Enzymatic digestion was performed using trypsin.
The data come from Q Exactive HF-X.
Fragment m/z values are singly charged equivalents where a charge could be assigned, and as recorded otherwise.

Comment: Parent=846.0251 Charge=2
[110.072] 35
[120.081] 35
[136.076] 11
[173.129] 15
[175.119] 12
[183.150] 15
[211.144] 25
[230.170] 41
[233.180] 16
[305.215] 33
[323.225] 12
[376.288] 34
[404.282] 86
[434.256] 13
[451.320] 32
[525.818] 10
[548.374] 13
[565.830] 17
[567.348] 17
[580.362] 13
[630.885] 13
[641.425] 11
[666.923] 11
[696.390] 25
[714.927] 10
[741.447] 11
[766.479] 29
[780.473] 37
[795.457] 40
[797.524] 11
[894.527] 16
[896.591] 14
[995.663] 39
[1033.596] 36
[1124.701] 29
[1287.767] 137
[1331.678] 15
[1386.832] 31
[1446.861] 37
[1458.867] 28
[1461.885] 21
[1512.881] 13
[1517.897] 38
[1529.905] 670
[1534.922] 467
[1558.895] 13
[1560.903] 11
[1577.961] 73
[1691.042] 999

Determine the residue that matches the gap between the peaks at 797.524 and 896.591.
A gap of 99.067 fits valine (V), residue mass 99.068.

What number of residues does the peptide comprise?
Length: 12 residues.

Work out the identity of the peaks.
136.076 (imm. Y) | 305.215 (cleaved tag) | 376.288 (a1) | 404.282 (b1) | 525.818 (b6^2) | 565.830 (b7-NH3^2) | 567.348 (b2) | 630.885 (b8^2) | 641.425 (y6) | 696.390 (b3) | 714.927 (b10-H2O^2) | 780.473 (b11^2) | 795.457 (b4) | 797.524 (y7) | 894.527 (b5) | 896.591 (y8) | 995.663 (y9) | 1033.596 (b6-NH3) | 1124.701 (y10) | 1287.767 (y11) | 1446.861 (b10) | 1691.042 (parent)

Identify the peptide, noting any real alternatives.
1. [+304.2071]-VYEVVRPLVSLL	99%

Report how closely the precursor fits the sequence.
Against the calculated m/z of 846.0250, the error is +0.2 ppm.